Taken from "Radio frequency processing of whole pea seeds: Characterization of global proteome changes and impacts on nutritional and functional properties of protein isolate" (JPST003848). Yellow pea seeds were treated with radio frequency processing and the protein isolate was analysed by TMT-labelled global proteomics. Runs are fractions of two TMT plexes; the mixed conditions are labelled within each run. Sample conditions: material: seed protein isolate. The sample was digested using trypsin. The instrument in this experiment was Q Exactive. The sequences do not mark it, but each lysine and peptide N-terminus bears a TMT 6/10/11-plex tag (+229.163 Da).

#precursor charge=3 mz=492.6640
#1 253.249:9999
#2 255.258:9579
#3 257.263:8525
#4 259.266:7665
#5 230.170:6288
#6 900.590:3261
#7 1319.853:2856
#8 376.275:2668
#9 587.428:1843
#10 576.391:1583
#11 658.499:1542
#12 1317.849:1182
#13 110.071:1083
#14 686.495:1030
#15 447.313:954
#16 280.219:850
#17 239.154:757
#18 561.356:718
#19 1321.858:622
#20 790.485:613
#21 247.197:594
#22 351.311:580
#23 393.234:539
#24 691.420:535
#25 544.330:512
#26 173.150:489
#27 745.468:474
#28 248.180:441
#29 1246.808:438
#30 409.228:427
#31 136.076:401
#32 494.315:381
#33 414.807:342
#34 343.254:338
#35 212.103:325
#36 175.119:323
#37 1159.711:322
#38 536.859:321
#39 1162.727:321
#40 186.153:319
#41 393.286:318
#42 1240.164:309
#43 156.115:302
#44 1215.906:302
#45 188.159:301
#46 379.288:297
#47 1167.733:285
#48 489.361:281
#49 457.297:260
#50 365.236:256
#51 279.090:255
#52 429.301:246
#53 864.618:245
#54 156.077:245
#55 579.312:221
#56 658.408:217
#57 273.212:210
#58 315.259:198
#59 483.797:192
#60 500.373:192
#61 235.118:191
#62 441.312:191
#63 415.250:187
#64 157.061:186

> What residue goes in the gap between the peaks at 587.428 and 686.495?
The peaks are 99.067 apart, matching valine (V) with residue mass 99.068.

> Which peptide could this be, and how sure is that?
KVVDSIK (prob. 99%)

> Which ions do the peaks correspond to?
intact tag at 230.17 | b4 at 900.59 | y1 at 376.28 | b1 at 587.43 | y3 at 576.39 | a2 at 658.50 | b2 at 686.50 | y5 at 790.49 | y4 at 691.42 | b5^2+ at 494.32 | b3^2+ at 393.29 | y2 at 489.36